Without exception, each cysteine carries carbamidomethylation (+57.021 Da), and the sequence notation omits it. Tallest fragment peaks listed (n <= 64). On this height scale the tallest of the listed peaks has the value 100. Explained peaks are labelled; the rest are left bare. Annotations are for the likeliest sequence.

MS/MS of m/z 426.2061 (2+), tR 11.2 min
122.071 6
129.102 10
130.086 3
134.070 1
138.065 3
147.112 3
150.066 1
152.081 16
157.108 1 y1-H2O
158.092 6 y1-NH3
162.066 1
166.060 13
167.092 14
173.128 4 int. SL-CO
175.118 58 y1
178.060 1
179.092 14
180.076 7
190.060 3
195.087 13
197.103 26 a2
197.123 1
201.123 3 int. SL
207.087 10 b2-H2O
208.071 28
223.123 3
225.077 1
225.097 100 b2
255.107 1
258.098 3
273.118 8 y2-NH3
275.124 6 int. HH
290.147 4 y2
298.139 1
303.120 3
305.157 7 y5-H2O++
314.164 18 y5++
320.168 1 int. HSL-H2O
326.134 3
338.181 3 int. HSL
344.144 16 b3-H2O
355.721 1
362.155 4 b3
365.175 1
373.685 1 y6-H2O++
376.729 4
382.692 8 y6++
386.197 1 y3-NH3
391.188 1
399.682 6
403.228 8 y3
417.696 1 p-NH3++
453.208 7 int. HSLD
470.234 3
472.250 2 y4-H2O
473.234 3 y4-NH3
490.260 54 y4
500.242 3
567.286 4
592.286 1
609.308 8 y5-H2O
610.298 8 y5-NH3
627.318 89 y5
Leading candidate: SHHSLDR 99%
Chemical formula: C34H54N14O12; Theoretical neutral mass: 850.4046 Da; Error: -8.1 ppm; Share of listed intensity explained: 72%; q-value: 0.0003; Protein match: Fatty acid synthase (Fasn, P19096); Protein's organism: Mus musculus; Neutral mass: 850.398 Da

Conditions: The sample analysed here came from Mus musculus. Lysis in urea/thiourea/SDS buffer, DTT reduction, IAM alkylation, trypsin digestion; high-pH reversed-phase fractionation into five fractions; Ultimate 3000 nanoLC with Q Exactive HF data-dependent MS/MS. Experimental condition: material: male germ cells; fraction: fraction 1. Digestion of the proteins employed trypsin. Tandem mass spectra were obtained on Q Exactive HF by means of HCD fragmentation.